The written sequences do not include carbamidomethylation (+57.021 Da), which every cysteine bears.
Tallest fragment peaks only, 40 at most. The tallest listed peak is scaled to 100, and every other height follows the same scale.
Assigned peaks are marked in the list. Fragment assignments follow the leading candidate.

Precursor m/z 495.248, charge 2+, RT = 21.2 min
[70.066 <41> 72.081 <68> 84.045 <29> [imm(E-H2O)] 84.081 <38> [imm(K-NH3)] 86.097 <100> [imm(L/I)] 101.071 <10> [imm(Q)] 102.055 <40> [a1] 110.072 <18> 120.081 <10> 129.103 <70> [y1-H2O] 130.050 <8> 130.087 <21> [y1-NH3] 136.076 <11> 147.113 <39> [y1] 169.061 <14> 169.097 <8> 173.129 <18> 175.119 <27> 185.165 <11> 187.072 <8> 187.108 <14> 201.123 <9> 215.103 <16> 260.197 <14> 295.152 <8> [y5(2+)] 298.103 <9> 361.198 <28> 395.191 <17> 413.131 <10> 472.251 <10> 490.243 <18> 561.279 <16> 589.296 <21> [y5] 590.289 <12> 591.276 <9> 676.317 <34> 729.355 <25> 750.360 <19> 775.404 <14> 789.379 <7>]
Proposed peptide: ELASAEQNK, probability 0.85; else none of these, probability 0.15
Mods: none
Monoisotopic mass: 988.4825 Da
Explained intensity: 42%
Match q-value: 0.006
Precursor neutral mass: 988.481 Da

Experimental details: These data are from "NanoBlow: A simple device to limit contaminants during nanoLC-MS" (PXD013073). In terms of species, the sample is from Mus musculus. Experimental condition: material: brain tryptic digest; dose: 100 ng peptide injected. Proteins were cut into peptides with trypsin. Acquisition: HCD on Q Exactive.